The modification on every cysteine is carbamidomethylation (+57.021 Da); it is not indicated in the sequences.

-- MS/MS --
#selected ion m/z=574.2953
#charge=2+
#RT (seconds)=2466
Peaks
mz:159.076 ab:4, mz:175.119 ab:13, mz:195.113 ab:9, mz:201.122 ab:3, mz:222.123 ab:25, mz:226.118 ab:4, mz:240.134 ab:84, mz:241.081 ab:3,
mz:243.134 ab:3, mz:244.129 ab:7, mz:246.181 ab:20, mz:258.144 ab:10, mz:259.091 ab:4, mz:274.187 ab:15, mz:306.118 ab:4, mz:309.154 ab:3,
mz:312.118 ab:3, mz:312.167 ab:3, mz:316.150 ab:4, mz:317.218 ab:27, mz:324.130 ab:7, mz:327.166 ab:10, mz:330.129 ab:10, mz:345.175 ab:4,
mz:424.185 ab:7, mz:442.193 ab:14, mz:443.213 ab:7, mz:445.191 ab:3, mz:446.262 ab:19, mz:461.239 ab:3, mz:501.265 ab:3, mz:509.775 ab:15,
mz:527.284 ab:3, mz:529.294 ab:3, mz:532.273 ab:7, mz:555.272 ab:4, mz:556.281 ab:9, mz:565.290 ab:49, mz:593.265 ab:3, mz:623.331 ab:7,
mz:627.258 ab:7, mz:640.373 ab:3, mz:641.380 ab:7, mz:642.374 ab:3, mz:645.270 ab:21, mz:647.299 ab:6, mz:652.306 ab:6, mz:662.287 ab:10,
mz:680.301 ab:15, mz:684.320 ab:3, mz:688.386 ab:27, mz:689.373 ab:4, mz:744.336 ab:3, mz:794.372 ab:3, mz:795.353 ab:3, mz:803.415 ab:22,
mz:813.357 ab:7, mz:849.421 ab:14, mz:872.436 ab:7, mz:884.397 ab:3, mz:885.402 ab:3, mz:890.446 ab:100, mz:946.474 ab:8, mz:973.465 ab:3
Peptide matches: {"EKSDLEEAVK": "99%"}
Mods: none; Molecular formula: C48H82N12O20; Calculated monoisotopic mass: 1146.5768 Da; Mass error: -0.7 ppm; Intensity explained: 65%; Taxon: Ruegeria pomeroyi
Peak identities: 240.134 is b_2-18, 241.081 is internal-EE-18, 243.134 is internal-LE, 246.181 is y_2, 258.144 is b_2, 259.091 is internal-EE, 312.118 is internal-EEA-18, 316.150 is internal-SDL, 317.218 is y_3, 327.166 is b_3-18, 330.129 is internal-EEA, 345.175 is b_3, 442.193 is b_4-18, 443.213 is internal-LEEA, 445.191 is internal-SDLE, 446.262 is y_4, 501.265 is y_9-17^2, 509.775 is y_9^2, 555.272 is b_5-18, 565.290 is p-18^2, 684.320 is b_6-18, 688.386 is y_6, 803.415 is y_7, 813.357 is b_7-18, 872.436 is y_8-18, 884.397 is b_8-18, 885.402 is b_8-18 13C, 890.446 is y_8
Likely interfering peptide: GEHVDKQEFDAANEK, charge 3, m/z 572.93; its peaks: 324.130 is b_3, 532.273 is y_5, 647.299 is y_6, 794.372 is y_7

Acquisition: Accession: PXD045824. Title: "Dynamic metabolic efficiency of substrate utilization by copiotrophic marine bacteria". Species in the dataset: Alteromonas macleodii and Ruegeria pomeroyi DSS-3. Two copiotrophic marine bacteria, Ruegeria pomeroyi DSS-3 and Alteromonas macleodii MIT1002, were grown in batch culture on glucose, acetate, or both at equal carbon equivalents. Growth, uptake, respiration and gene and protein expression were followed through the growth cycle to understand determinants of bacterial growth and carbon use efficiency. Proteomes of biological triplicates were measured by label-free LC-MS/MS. Sample conditions: strain: DSS-3; material: cells; medium: acetate. The protein sample was treated with trypsin for digestion. Acquired on Orbitrap Fusion.